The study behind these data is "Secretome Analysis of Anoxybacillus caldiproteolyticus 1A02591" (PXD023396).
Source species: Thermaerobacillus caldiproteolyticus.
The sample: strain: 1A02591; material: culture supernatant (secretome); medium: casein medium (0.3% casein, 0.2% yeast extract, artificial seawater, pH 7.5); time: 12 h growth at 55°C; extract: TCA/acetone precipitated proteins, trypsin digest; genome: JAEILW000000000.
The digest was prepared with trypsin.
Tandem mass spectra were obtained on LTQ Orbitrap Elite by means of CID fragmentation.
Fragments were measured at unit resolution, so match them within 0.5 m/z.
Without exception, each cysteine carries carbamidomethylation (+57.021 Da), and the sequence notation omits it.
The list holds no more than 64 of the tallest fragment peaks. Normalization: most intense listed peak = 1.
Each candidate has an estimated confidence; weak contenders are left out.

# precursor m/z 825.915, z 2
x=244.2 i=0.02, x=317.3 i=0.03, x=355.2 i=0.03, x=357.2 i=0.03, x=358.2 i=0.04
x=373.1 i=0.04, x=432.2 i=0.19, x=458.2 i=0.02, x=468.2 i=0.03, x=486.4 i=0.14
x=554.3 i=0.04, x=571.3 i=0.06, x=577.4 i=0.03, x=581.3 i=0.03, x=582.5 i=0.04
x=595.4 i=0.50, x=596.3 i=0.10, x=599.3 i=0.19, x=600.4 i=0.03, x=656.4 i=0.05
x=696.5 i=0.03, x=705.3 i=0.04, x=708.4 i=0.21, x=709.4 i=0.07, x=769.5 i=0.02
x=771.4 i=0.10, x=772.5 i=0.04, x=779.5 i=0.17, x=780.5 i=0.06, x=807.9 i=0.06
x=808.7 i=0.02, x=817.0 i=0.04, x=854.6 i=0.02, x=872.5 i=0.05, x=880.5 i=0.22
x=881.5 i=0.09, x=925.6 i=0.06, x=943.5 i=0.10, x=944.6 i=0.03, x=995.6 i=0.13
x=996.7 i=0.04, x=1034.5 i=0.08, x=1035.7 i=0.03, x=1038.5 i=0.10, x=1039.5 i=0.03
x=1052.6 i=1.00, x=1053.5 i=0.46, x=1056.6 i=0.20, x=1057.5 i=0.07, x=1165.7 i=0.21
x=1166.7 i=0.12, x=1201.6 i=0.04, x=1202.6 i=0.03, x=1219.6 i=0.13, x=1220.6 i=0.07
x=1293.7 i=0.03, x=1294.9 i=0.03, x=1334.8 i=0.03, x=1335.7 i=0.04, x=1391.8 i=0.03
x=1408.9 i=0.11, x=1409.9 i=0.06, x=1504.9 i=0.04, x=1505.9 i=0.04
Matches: {"IEDQLGDTAIYN[Deamidated]GIK": "98%"}
Molecular formula: C72H115N17O27 | Intensity explained: 90% | Backbone bonds with an ion: 12 of 14 | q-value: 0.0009 | Stretches of unproven order: G13-K15
Ions assigned: 1052.6 (y10) | 595.4 (y5) | 1053.5 (y10 13C) | 880.5 (y8) | 708.4 (y6) | 1165.7 (y11) | 1056.6 (b10) | 599.3 (b5) | 432.2 (y4) | 779.5 (y7) | 486.4 (b4) | 1219.6 (b11) | 995.6 (y9) | 1166.7 (y11 13C) | 1408.9 (y13) | 596.3 (y5 13C) | 1038.5 (b10-H2O) | 943.5 (b9) | 771.4 (b7) | 881.5 (y8 13C) | 1034.5 (y10-H2O) | 1220.6 (b11 13C) | 1057.5 (b10 13C) | 709.4 (y6 13C) | 571.3 (a5) | 1409.9 (y13 13C) | 780.5 (y7 13C) | 872.5 (b8) | 656.4 (b6) | 1201.6 (b11-H2O) | 817.0 (precursor-H2O²⁺) | 996.7 (y9 13C) | 358.2 (b3) | 772.5 (b7 13C) | 582.5 (b5-NH3) | 1334.8 (b12) | 581.3 (b5-H2O) | 317.3 (y3) | 600.4 (b5 13C) | 468.2 (b4-H2O) | 944.6 (b9 13C) | 1035.7 (y10-H2O 13C) | 577.4 (y5-H2O) | 1293.7 (y12) | 458.2 (a4) | 769.5 (y14²⁺)